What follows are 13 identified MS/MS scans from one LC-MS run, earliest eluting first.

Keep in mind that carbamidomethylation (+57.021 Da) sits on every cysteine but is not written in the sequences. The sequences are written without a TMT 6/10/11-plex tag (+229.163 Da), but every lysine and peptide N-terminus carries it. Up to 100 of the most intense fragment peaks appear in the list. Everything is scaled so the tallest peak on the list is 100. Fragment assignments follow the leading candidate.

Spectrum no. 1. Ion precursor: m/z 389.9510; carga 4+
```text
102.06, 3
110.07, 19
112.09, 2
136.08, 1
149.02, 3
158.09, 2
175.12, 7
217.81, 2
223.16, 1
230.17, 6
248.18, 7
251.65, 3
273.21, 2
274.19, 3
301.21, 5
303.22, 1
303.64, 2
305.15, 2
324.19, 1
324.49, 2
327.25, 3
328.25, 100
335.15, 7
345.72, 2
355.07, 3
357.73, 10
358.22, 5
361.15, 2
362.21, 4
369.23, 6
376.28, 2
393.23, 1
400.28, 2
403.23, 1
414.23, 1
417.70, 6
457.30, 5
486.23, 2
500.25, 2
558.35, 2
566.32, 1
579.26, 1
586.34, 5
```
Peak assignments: 175.12 -> y1; 335.15 -> y2; 303.64 -> y4^2; 361.15 -> y5^2; 417.70 -> y6^2; 486.23 -> y7^2; 324.49 -> y7^3; 579.26 -> y9^2; 301.21 -> b1; 400.28 -> b2; 457.30 -> b3; 586.34 -> b4; 362.21 -> b5^2; 158.09 -> y1-NH3; 273.21 -> a1; 558.35 -> a4; 500.25 -> internal IDRD; 102.06 -> Imm-E; 110.07 -> Imm-H; 112.09 -> Imm-R-NH3; 230.17 -> whole tag
ID: AVGEHIDRDCR (near certain)
Modifications: only the fixed ones
Chemical formula: C60[13C]4H106N21[15N]O21S
Error: +1.3 ppm
Taxon: Rattus norvegicus
Precursor neutral mass: 1555.775 Da

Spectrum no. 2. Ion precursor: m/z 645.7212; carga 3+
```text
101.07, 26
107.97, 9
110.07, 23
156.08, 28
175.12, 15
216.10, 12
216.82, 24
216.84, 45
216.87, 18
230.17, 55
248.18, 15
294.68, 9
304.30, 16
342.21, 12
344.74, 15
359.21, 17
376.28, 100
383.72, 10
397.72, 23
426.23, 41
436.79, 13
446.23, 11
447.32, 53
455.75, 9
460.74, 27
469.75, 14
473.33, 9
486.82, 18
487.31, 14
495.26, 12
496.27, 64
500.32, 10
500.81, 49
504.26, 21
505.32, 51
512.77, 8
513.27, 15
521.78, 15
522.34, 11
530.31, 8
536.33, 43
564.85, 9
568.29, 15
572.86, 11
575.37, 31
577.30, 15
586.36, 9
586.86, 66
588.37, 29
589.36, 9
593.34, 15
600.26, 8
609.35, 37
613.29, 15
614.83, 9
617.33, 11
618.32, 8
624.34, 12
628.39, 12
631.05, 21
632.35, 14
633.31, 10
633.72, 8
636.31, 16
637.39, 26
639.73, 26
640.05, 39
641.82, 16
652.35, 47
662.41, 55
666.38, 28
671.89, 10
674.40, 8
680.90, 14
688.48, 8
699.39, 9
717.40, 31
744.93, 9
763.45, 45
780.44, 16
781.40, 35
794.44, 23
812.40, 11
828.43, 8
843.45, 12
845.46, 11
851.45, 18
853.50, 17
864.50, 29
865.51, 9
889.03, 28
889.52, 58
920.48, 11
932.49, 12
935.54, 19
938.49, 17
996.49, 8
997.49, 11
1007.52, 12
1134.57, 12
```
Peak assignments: 376.28 -> y1; 447.32 -> y2; 575.37 -> y3; 662.41 -> y4; 763.45 -> y5; 864.50 -> y6; 935.54 -> y7; 624.34 -> y10^2; 688.48 -> b2; 344.74 -> b2^2; 436.79 -> b4^2; 500.81 -> b5^2; 536.33 -> b6^2; 586.86 -> b7^2; 637.39 -> b8^2; 680.90 -> b9^2; 744.93 -> b10^2; 780.44 -> b11^2; 671.89 -> b9-H2O^2; 639.73 -> precursor-H2O^3; 640.05 -> precursor-NH3^3; 101.07 -> Imm-Q; 230.17 -> whole tag
ID: KTPSQATTSQAK (near certain)
Modifications: only the fixed ones
Chemical formula: C75[13C]12H150N19[15N]3O26
Error: +0.6 ppm
Taxon: Rattus norvegicus
Precursor neutral mass: 1934.142 Da

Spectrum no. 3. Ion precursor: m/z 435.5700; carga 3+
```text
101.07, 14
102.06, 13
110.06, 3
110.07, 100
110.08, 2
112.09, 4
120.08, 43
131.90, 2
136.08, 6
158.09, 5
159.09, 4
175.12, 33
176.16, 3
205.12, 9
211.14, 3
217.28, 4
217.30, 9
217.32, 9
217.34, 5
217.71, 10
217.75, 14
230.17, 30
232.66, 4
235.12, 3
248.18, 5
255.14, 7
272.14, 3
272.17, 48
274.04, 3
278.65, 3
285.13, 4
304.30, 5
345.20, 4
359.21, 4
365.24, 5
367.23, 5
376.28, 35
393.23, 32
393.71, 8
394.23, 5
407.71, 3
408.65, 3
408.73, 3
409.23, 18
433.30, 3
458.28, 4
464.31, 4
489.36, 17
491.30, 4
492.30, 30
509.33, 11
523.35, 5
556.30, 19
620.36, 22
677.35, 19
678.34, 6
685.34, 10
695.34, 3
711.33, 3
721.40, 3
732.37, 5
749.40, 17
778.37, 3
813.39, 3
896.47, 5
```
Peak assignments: 175.12 -> y1; 272.17 -> y2; 409.23 -> y3; 205.12 -> y3^2; 556.30 -> y4; 278.65 -> y4^2; 685.34 -> y5; 813.39 -> y6; 393.23 -> b1; 492.30 -> b2; 620.36 -> b3; 749.40 -> b4; 896.47 -> b5; 158.09 -> y1-NH3; 255.14 -> y2-NH3; 732.37 -> b4-NH3; 365.24 -> a1; 464.31 -> a2; 721.40 -> a4; 235.12 -> internal HP; 285.13 -> internal FH; 101.07 -> Imm-Q; 102.06 -> Imm-E; 110.07 -> Imm-H; 112.09 -> Imm-R-NH3; 120.08 -> Imm-F; 136.08 -> Imm-Y; 230.17 -> whole tag
ID: YVQEFHPR (near certain)
Modifications: only the fixed ones
Chemical formula: C58[13C]4H90N15[15N]O15
Error: +0.4 ppm
Precursor neutral mass: 1303.688 Da

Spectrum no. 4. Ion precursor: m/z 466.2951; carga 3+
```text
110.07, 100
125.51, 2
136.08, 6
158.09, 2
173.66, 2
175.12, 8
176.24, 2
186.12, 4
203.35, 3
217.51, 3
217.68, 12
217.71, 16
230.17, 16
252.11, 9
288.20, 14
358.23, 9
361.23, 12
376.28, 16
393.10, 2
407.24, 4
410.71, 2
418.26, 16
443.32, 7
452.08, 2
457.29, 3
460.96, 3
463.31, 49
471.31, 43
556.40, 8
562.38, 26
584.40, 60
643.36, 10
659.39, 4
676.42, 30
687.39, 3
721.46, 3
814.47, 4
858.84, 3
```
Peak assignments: 376.28 -> y1; 463.31 -> y2; 562.38 -> y3; 676.42 -> y4; 407.24 -> y5^2; 358.23 -> b2; 471.31 -> b3; 584.40 -> b4; 721.46 -> b5; 361.23 -> b5^2; 418.26 -> b6^2; 659.39 -> y4-NH3; 443.32 -> a3; 556.40 -> a4; 252.11 -> internal HN; 110.07 -> Imm-H; 230.17 -> whole tag
ID: GALIHNVSK (near certain)
Modifications: only the fixed ones
Chemical formula: C57[13C]8H111N15[15N]2O16
Error: +2.2 ppm
Taxon: Rattus norvegicus
Precursor neutral mass: 1395.863 Da

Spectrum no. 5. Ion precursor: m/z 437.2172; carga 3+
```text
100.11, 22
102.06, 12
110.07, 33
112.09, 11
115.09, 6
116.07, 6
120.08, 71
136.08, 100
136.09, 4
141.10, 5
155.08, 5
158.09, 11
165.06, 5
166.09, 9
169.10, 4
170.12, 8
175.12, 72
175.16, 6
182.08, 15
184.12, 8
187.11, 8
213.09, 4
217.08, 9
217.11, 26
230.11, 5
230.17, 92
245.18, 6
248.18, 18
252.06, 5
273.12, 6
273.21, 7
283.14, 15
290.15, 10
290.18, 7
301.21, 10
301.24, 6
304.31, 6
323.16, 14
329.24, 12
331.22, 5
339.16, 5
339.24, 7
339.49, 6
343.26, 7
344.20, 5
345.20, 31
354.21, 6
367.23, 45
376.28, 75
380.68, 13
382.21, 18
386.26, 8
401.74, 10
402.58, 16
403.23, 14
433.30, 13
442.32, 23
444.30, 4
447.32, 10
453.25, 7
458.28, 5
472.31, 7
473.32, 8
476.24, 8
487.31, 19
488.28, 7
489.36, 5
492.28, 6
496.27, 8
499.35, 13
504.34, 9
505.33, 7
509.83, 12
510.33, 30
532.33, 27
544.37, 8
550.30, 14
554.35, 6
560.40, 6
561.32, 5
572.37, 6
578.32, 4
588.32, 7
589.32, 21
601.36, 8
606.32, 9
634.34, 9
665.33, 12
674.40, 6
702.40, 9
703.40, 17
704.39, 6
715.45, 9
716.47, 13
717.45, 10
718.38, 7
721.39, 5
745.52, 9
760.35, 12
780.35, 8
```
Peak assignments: 175.12 -> y1; 290.15 -> y2; 403.23 -> y3; 550.30 -> y4; 665.33 -> y5; 780.35 -> y6; 367.23 -> b1; 184.12 -> b1^2; 323.16 -> b3^2; 760.35 -> b4; 380.68 -> b4^2; 158.09 -> y1-NH3; 273.12 -> y2-NH3; 339.24 -> a1; 110.07 -> Imm-H; 112.09 -> Imm-R-NH3; 120.08 -> Imm-F; 136.08 -> Imm-Y; 230.17 -> whole tag
ID: HYDDFLDR (near certain)
Modifications: only the fixed ones
Chemical formula: C56[13C]4H85N14[15N]O18
Error: -0.3 ppm
Taxon: Rattus norvegicus
Precursor neutral mass: 1308.630 Da

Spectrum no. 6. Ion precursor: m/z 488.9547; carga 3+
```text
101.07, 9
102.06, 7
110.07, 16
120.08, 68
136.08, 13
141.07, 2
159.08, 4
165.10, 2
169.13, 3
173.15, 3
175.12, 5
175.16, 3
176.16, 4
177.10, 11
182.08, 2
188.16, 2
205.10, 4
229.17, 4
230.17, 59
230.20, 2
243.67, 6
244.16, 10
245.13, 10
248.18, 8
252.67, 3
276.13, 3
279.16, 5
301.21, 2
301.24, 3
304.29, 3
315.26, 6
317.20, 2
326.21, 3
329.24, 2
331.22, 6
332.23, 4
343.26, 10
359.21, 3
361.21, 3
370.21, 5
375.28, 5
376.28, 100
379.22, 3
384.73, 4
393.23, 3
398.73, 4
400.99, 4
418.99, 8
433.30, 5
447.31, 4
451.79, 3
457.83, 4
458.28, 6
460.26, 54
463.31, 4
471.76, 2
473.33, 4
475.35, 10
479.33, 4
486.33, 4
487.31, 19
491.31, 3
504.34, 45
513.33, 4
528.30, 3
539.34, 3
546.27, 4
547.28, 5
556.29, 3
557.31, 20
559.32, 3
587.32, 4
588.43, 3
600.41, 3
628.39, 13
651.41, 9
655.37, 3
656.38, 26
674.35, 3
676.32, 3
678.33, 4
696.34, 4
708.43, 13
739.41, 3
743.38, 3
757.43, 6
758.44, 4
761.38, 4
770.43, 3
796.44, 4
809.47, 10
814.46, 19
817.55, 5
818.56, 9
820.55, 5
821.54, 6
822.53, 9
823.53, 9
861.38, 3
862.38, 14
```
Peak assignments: 376.28 -> y1; 504.34 -> y2; 252.67 -> y2^2; 651.41 -> y3; 326.21 -> y3^2; 708.43 -> y4; 809.47 -> y5; 331.22 -> b1; 460.26 -> b2; 557.31 -> b3; 656.38 -> b4; 757.43 -> b5; 814.46 -> b6; 486.33 -> y2-H2O; 487.31 -> y2-NH3; 244.16 -> y2-NH3^2; 739.41 -> b5-H2O; 796.44 -> b6-H2O; 628.39 -> a4; 141.07 -> internal TG-H2O; 159.08 -> internal TG; 177.10 -> internal GF-CO; 205.10 -> internal GF; 276.13 -> internal FQ; 101.07 -> Imm-Q; 102.06 -> Imm-E; 120.08 -> Imm-F; 230.17 -> whole tag
ID: TEPVTGFQK (near certain)
Modifications: only the fixed ones
Chemical formula: C61[13C]8H111N13[15N]2O19
Error: +2.2 ppm
Taxon: Rattus norvegicus
Precursor neutral mass: 1463.842 Da

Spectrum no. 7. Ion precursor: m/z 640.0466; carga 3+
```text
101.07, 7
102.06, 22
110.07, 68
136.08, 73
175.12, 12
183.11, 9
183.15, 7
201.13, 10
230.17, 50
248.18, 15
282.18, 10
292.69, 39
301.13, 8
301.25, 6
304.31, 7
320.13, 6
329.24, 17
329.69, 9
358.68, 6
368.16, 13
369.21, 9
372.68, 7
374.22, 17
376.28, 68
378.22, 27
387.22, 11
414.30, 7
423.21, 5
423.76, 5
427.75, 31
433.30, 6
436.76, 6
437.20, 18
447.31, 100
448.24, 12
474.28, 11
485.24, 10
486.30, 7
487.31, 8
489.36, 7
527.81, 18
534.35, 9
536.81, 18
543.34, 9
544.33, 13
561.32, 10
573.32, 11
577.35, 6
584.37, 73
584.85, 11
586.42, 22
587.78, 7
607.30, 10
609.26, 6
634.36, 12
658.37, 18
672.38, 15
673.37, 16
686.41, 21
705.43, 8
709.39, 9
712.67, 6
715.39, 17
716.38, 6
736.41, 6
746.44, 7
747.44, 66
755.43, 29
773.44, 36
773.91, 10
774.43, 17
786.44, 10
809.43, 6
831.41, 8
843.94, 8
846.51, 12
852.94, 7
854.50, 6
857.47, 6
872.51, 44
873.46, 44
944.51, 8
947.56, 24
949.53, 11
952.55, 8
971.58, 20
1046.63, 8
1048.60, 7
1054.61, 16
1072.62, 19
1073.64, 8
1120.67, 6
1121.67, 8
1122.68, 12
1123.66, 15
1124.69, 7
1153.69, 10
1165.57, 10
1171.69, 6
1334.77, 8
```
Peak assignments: 376.28 -> y1; 447.31 -> y2; 584.37 -> y3; 292.69 -> y3^2; 747.44 -> y4; 374.22 -> y4^2; 846.51 -> y5; 423.76 -> y5^2; 947.56 -> y6; 474.28 -> y6^2; 1046.63 -> y7; 573.32 -> b4; 686.41 -> b5; 773.44 -> b6; 872.51 -> b7; 971.58 -> b8; 1072.62 -> b9; 1171.69 -> b10; 1334.77 -> b11; 736.41 -> b12^2; 755.43 -> b6-H2O; 854.50 -> b7-H2O; 1054.61 -> b9-H2O; 1153.69 -> b10-H2O; 634.36 -> precursor-NH3^3; 183.11 -> internal LS-H2O; 201.13 -> internal LS; 301.13 -> internal YH; 387.22 -> internal SVVT; 101.07 -> Imm-Q; 110.07 -> Imm-H; 136.08 -> Imm-Y; 230.17 -> whole tag
ID: GQGTLSVVTVYHAK (near certain)
Modifications: only the fixed ones
Chemical formula: C81[13C]8H146N20[15N]2O24
Error: +4.7 ppm
Precursor neutral mass: 1917.118 Da

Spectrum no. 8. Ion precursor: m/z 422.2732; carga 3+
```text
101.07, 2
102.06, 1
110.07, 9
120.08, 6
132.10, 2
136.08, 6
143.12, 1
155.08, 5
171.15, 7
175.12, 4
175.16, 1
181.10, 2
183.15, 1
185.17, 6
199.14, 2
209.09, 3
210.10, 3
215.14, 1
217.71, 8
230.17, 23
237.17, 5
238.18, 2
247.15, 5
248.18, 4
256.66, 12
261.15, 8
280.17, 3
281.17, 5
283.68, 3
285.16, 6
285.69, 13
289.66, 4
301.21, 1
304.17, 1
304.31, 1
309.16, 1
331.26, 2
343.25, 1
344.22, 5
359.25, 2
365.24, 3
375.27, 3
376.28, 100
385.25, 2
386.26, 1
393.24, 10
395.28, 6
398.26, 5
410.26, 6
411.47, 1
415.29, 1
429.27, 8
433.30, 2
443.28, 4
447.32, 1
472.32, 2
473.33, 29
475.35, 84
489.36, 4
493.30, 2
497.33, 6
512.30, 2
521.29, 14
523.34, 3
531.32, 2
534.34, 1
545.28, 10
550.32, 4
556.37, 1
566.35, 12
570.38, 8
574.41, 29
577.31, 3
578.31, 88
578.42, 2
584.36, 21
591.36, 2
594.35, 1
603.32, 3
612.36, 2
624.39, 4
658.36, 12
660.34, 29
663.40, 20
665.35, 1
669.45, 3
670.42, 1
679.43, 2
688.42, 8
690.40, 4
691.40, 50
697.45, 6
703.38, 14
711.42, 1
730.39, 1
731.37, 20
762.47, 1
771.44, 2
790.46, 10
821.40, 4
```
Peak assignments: 376.28 -> y1; 475.35 -> y2; 238.18 -> y2^2; 574.41 -> y3; 393.24 -> b1; 521.29 -> b2; 578.31 -> b3; 691.40 -> b4; 790.46 -> b5; 359.25 -> y1-NH3; 365.24 -> a1; 493.30 -> a2; 550.32 -> a3; 663.40 -> a4; 762.47 -> a5; 171.15 -> internal VV-CO; 199.14 -> internal VV; 101.07 -> Imm-Q; 136.08 -> Imm-Y; 230.17 -> whole tag
ID: YQGLVVK (near certain)
Modifications: only the fixed ones
Chemical formula: C54[13C]8H103N11[15N]2O14
Error: +1.7 ppm
Precursor neutral mass: 1263.798 Da

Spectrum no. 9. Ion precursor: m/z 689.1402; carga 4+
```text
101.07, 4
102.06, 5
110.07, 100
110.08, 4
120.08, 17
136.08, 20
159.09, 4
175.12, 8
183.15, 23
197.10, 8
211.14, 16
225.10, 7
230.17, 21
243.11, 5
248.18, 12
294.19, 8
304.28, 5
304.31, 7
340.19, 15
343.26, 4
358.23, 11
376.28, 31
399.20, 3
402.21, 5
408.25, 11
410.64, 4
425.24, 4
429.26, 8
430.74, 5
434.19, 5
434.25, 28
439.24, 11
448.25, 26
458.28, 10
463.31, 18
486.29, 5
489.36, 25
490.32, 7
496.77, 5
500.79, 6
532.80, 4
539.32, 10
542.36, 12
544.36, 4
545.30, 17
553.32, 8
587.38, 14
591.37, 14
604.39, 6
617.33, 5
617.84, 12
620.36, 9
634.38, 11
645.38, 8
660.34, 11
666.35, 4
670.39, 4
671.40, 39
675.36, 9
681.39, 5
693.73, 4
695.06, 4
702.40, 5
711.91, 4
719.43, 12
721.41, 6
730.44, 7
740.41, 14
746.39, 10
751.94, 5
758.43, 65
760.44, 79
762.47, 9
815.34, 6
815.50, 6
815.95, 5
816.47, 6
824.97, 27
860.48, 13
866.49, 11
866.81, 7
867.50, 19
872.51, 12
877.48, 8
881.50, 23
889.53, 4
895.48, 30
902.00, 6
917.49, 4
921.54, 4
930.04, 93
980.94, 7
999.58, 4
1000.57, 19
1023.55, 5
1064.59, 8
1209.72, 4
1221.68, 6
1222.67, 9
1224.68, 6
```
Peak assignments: 376.28 -> y1; 489.36 -> y2; 604.39 -> y3; 815.50 -> y5; 408.25 -> y5^2; 999.58 -> y7; 1209.72 -> y9; 711.91 -> y11^2; 760.44 -> y12^2; 824.97 -> y13^2; 881.50 -> y14^2; 930.04 -> y15^2; 620.36 -> y15^3; 695.06 -> y17^3; 358.23 -> b1; 429.26 -> b2; 542.36 -> b3; 671.40 -> b4; 758.43 -> b5; 895.48 -> b6; 448.25 -> b6^2; 496.77 -> b7^2; 553.32 -> b8^2; 617.84 -> b9^2; 666.35 -> b10^2; 751.94 -> y12-NH3^2; 815.95 -> y13-H2O^2; 872.51 -> y14-H2O^2; 921.54 -> y15-NH3^2; 740.41 -> b5-H2O; 877.48 -> b6-H2O; 439.24 -> b6-H2O^2; 183.15 -> internal PL-CO; 197.10 -> internal SH-CO; 211.14 -> internal PL; 225.10 -> internal SH; 340.19 -> internal PLE; 101.07 -> Imm-Q; 102.06 -> Imm-E; 110.07 -> Imm-H; 230.17 -> whole tag
ID: QALESHPLEPGRPLPSPNDLK (near certain)
Modifications: only the fixed ones
Chemical formula: C117[13C]8H203N31[15N]2O36
Error: +1.4 ppm
Precursor neutral mass: 2752.532 Da

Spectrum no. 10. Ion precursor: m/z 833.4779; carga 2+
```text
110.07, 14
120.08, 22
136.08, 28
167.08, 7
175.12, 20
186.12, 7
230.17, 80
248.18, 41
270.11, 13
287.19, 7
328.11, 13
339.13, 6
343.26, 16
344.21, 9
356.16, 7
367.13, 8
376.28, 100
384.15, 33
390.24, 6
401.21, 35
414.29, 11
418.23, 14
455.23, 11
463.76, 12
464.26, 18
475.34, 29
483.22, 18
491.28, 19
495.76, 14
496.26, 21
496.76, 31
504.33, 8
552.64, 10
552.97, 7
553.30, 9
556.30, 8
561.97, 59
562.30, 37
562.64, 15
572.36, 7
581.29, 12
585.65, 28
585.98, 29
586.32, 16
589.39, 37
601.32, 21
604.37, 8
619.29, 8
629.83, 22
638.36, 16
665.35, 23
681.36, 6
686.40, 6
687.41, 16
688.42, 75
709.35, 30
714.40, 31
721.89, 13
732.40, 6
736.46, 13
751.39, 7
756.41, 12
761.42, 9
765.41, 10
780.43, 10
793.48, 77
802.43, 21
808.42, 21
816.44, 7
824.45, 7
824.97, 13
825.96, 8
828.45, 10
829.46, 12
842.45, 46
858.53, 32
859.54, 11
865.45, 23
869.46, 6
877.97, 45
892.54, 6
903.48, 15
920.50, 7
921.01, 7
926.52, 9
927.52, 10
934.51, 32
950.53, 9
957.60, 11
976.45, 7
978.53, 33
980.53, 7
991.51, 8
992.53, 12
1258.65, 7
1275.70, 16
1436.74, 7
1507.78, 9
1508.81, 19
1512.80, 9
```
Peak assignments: 376.28 -> y1; 504.33 -> y2; 688.42 -> y4; 858.53 -> y6; 957.60 -> y7; 287.19 -> b1; 418.23 -> b2; 581.29 -> b3; 709.35 -> b4; 808.42 -> b5; 865.45 -> b6; 978.53 -> b7; 390.24 -> a2; 553.30 -> a3; 681.36 -> a4; 780.43 -> a5; 950.53 -> a7; 824.97 -> precursor-NH3^2; 136.08 -> Imm-Y; 230.17 -> whole tag
ID: GMYQVGLPSQK (near certain)
Modifications: only the fixed ones
Chemical formula: C69[13C]8H126N16[15N]2O20S
Error: +5.2 ppm
Precursor neutral mass: 1664.941 Da

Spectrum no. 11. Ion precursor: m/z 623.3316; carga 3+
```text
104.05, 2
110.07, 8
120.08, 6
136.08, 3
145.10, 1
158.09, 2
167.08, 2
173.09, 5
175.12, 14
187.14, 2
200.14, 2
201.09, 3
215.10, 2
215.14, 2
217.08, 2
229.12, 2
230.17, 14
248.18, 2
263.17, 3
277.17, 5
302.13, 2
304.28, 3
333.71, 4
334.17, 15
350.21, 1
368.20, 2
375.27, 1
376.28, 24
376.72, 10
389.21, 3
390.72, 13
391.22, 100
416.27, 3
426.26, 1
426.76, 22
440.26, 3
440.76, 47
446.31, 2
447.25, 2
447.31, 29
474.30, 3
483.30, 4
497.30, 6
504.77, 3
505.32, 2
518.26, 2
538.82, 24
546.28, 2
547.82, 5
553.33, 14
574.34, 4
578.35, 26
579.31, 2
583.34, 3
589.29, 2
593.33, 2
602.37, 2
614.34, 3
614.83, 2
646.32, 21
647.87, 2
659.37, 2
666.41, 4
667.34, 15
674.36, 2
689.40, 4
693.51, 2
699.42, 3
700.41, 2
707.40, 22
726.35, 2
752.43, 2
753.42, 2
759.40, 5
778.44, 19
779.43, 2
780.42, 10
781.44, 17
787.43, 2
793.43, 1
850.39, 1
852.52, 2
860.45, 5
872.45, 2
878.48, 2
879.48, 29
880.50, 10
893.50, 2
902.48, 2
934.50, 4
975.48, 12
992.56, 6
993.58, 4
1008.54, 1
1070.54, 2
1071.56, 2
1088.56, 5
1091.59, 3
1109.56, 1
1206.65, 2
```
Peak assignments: 175.12 -> y1; 389.21 -> y3; 518.26 -> y4; 589.29 -> y5; 646.32 -> y6; 759.40 -> y7; 860.45 -> y8; 975.48 -> y9; 1088.56 -> y10; 667.34 -> b4; 334.17 -> b4^2; 780.42 -> b5; 390.72 -> b5^2; 893.50 -> b6; 1008.54 -> b7; 504.77 -> b7^2; 158.09 -> y1-NH3; 1070.54 -> y10-H2O; 546.28 -> b8-H2O^2; 752.43 -> a5; 110.07 -> Imm-H; 230.17 -> whole tag; 1071.56 -> y10-H2O 13C
ID: HGENIIDTLGAEVDR (near certain)
Modifications: only the fixed ones
Chemical formula: C76[13C]4H131N22[15N]O28
Error: +4.9 ppm
Taxon: Rattus norvegicus
Precursor neutral mass: 1866.973 Da

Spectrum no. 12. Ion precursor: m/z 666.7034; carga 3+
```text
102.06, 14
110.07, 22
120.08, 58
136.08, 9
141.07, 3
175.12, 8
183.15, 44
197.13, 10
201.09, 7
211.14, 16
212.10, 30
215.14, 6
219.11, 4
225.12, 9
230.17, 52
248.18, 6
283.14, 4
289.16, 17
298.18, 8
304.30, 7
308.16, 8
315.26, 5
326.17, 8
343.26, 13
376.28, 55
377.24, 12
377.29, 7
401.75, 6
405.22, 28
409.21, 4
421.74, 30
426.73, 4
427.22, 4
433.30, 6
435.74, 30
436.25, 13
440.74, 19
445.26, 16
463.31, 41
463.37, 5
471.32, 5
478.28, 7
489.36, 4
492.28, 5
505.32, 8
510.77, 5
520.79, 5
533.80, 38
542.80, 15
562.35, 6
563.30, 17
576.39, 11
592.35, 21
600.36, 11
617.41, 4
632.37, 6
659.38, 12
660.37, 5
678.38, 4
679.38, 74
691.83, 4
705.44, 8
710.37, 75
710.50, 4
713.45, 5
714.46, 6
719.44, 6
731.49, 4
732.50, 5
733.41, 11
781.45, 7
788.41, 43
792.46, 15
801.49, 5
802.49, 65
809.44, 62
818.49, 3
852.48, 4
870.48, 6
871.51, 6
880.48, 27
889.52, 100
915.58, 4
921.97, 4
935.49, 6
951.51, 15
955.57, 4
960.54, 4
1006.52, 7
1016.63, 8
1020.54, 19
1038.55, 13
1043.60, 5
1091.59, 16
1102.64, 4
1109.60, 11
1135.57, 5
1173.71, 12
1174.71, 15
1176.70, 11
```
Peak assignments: 376.28 -> y1; 463.31 -> y2; 592.35 -> y3; 679.38 -> y4; 792.46 -> y5; 889.52 -> y6; 445.26 -> y6^2; 563.30 -> b3; 710.37 -> b4; 809.44 -> b5; 880.48 -> b6; 951.51 -> b7; 1038.55 -> b8; 871.51 -> y6-H2O; 1020.54 -> b8-H2O; 852.48 -> a6; 183.15 -> internal PI-CO; 211.14 -> internal PI; 298.18 -> internal PIS; 427.22 -> internal PISE; 102.06 -> Imm-E; 120.08 -> Imm-F; 230.17 -> whole tag
ID: GFEFVAASAPISESK (near certain)
Modifications: only the fixed ones
Chemical formula: C86[13C]8H146N18[15N]2O27
Error: +0.4 ppm
Taxon: Rattus norvegicus
Precursor neutral mass: 1997.088 Da

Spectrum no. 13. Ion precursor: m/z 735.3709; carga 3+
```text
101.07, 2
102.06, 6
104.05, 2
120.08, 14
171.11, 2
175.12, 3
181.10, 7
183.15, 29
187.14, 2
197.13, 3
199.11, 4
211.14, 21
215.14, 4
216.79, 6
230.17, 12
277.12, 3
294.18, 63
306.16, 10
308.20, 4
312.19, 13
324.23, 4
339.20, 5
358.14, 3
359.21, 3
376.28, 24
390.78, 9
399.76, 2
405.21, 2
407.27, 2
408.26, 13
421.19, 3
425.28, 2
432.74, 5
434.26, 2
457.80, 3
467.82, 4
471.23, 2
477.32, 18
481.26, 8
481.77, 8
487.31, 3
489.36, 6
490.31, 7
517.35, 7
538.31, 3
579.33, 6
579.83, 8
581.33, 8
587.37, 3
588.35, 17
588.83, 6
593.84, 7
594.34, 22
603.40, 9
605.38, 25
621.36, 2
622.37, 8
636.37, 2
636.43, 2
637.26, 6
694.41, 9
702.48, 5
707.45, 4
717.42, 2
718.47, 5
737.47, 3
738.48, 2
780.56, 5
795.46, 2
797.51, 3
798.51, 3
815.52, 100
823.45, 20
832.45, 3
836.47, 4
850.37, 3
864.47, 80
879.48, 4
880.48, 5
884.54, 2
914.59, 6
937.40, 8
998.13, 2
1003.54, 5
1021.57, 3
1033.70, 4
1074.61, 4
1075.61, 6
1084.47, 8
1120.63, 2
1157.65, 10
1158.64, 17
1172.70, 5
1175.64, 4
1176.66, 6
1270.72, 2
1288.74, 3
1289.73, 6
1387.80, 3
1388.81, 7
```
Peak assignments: 175.12 -> y1; 306.16 -> y2; 421.19 -> y3; 637.26 -> y5; 850.37 -> y7; 937.40 -> y8; 1084.47 -> y9; 434.26 -> b2; 581.33 -> b3; 694.41 -> b4; 823.45 -> b5; 1021.57 -> b7; 1120.63 -> b8; 1003.54 -> b7-H2O; 795.46 -> a5; 102.06 -> Imm-E; 104.05 -> Imm-M; 120.08 -> Imm-F; 230.17 -> whole tag
ID: GFFIEPTVFSNVTDDMR (very likely)
Modifications: only the fixed ones
Chemical formula: C97[13C]4H151N22[15N]O30S
Error: +3.9 ppm
Taxon: Rattus norvegicus
Precursor neutral mass: 2203.091 Da
Likely co-fragmented peptide: GSLTFEPLTLVPIQTK, charge 3, m/z 734.78; its peaks: 376.28 -> y1; 477.32 -> y2; 487.31 -> b3; 588.35 -> b4; 605.38 -> y3; 718.47 -> y4; 815.52 -> y5; 864.47 -> b6; 914.59 -> y6; 1074.61 -> b8; 1288.74 -> b10; 1387.80 -> b11

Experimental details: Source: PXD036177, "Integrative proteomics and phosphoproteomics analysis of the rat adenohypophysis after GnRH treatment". Sample from Rattus norvegicus. Sample details: material: adenohypophysis; multiplexed conditions: negative control and GnRH (gonadorelin) treated. Proteins were proteolysed with trypsin. Spectra were acquired by HCD fragmentation; the instrument was Q Exactive HF.